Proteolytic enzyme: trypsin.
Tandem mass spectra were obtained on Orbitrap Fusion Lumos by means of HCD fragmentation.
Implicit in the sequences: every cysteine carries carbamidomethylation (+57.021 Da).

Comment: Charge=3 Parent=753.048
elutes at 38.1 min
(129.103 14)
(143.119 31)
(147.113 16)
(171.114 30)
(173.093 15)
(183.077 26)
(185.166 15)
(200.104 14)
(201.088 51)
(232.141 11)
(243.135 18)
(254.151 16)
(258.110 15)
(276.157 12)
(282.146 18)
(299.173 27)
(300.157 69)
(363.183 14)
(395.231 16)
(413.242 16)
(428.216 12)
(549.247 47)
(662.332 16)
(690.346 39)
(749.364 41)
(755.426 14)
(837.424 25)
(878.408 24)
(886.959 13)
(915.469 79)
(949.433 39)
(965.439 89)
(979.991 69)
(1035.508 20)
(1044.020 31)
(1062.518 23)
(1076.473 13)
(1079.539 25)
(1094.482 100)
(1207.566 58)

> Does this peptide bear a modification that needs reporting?
Modifications to report: none.

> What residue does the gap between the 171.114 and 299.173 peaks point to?
For a gap of 128.059, the match is glutamine (Q), with residue mass 128.059.

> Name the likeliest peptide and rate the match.
- VAQEGVCRPVVLGNEEMIEK [0.99]

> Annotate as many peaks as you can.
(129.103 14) y(1)-18
(143.119 31) a(2)
(147.113 16) y(1)
(171.114 30) b(2)
(173.093 15) unknown
(183.077 26) unknown
(185.166 15) unknown
(200.104 14) unknown
(201.088 51) unknown
(232.141 11) unknown
(243.135 18) unknown
(254.151 16) unknown
(258.110 15) unknown
(276.157 12) y(2)
(282.146 18) b(3)-17
(299.173 27) b(3)
(300.157 69) unknown
(363.183 14) unknown
(395.231 16) unknown
(413.242 16) unknown
(428.216 12) b(4)
(549.247 47) unknown
(662.332 16) unknown
(690.346 39) unknown
(749.364 41) unknown
(755.426 14) unknown
(837.424 25) y(14)^2+
(878.408 24) unknown
(886.959 13) y(15)^2+
(915.469 79) y(16)^2+
(949.433 39) y(8)
(965.439 89) unknown
(979.991 69) y(17)^2+
(1035.508 20) y(18)-17^2+
(1044.020 31) y(18)^2+
(1062.518 23) y(9)
(1076.473 13) unknown
(1079.539 25) y(19)^2+
(1094.482 100) unknown
(1207.566 58) unknown
Probable co-eluting peptide: EAVIESESLGEMGR, charge 2, m/z 753.86; its peaks: b(2) 201.088, y(2) 232.141, b(3) 300.157, y(3) 363.183, b(4) 413.242, y(5) 549.247, y(6) 662.332, y(7) 749.364, y(8) 878.408, y(9) 965.439, y(10) 1094.482, y(11) 1207.566